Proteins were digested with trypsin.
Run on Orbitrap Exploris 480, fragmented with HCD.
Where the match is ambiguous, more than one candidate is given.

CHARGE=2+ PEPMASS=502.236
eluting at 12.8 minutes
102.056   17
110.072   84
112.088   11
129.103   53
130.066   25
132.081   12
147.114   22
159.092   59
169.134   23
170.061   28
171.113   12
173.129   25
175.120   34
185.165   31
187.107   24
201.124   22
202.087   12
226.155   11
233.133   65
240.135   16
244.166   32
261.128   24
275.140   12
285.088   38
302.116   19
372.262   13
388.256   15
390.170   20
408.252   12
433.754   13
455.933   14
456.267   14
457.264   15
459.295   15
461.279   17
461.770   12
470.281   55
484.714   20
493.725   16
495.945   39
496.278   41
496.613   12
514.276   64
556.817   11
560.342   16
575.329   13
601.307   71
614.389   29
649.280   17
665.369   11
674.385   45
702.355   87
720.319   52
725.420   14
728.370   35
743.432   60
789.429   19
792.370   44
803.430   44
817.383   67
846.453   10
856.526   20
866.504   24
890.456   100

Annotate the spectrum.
{"immonium R-NH3": 112.088, "immonium W": 159.092, "y1": 175.120, "b2": 302.116, "p-NH3++": 493.725, "y6": 514.276, "y7": 601.307, "y8": 702.355, "y9": 817.383}

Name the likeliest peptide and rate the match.
WDTSGGGPAR (high, 99%)

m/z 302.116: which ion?
It is b2 at m/z 302.116: the first 2 residues (WD), charge 1+.